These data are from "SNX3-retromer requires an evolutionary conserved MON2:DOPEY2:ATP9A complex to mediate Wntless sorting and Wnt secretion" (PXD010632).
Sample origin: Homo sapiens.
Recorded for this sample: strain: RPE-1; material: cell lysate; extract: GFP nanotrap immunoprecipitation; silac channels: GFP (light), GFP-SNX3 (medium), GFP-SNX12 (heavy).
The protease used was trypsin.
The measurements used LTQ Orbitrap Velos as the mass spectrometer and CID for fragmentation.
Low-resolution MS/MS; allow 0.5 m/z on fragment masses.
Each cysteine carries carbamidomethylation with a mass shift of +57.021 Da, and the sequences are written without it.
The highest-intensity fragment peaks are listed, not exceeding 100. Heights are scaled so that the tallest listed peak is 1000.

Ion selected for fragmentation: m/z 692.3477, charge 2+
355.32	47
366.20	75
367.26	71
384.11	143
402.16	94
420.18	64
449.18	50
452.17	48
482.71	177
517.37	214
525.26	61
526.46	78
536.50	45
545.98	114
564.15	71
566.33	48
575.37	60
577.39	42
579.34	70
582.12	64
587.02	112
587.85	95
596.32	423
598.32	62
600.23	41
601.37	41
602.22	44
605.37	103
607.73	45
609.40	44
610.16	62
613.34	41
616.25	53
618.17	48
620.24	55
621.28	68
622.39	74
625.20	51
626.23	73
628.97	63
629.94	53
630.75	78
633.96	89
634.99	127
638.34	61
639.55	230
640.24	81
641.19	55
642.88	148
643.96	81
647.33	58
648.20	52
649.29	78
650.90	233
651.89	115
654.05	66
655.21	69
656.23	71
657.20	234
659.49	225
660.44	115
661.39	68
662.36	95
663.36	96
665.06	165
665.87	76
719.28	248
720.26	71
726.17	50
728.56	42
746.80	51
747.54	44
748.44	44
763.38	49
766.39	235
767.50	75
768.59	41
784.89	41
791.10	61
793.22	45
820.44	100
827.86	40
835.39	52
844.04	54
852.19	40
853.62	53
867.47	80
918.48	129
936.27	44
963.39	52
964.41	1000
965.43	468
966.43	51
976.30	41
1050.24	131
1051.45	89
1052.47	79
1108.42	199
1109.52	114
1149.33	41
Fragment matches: [(766.39, "y7"), (867.47, "y8 +T"), (964.41, "y9 +P"), (482.71, "y9(2+)"), (1108.42, "y11 +GS"), (605.37, "y12(2+) +T"), (420.18, "b5"), (618.17, "b7 +PT"), (452.17, "y4-NH3"), (662.36, "y6-NH3"), (596.32, "y12-H2O(2+)"), (402.16, "b5-H2O"), (600.23, "b7-H2O"), (517.37, "b6 or y10-H2O(2+)"), (767.50, "y7 iso1"), (965.43, "y9 iso1"), (1109.52, "y11 iso1")]
Suggested sequence: SSTGSPTSPLNAEK[Label:13C(6)15N(2)]
Match probability: 0.99
Molecular formula: C50[13C]6H94N14[15N]2O24
Mass error: +2.9 ppm
Cleavages seen: 5 of 13
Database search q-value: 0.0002
Source protein: Myosin light chain kinase, smooth muscle (MYLK, Q15746)
Species: Homo sapiens
Residues the ladder does not order: G4-S5, S8-K14